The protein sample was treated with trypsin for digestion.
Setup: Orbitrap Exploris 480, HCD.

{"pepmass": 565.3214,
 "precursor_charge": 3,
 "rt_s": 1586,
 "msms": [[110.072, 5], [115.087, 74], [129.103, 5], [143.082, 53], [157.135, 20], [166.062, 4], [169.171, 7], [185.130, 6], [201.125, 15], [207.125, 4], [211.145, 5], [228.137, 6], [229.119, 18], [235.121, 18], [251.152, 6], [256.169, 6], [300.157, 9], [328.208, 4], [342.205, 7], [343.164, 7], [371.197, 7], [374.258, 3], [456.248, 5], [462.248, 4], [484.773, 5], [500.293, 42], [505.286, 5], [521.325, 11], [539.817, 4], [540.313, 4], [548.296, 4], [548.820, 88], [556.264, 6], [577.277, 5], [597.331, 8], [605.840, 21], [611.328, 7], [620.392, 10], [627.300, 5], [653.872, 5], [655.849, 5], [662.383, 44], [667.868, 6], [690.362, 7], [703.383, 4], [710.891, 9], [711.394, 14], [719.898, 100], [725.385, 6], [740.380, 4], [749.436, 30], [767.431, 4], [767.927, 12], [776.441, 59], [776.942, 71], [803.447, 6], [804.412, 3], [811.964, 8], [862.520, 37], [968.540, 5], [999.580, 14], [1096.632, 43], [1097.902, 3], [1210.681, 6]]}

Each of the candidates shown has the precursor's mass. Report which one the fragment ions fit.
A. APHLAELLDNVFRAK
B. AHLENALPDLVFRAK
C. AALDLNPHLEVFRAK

AALDLNPHLEVFRAK, choice C. Matched b and y fragment ions: 4 for A, 4 for B and 18 for C.

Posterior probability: 0.99
Fragment annotation: 110.072 = Imm-H | 115.087 = a2 | 129.103 = y1-H2O | 143.082 = b2 | 157.135 = AL-CO internal | 185.130 = AL internal | 201.125 = y2-NH3 | 207.125 = PH-CO internal | 228.137 = LN internal | 229.119 = LD internal | 235.121 = PH internal | 251.152 = HL internal | 256.169 = b3 | 300.157 = ALD internal | 342.205 = LDL internal | 343.164 = DLN internal | 371.197 = b4 | 374.258 = y3 | 456.248 = LDLN internal | 462.248 = LNPH internal | 500.293 = y8++ | 521.325 = y4 | 539.817 = y9-H2O++ | 540.313 = y9-NH3++ | 548.820 = y9++ | 597.331 = y10-NH3++ | 605.840 = y10++ | 620.392 = y5 | 653.872 = y11-NH3++ | 662.383 = y11++ | 710.891 = y12-H2O++ | 711.394 = y12-H2O++ iso1 | 719.898 = y12++ | 749.436 = y6 | 767.431 = y13-H2O++ | 767.927 = y13-NH3++ | 776.441 = y13++ | 776.942 = y13++ iso1 | 803.447 = y14-NH3++ | 811.964 = y14++ | 862.520 = y7 | 999.580 = y8 | 1096.632 = y9 | 1210.681 = y10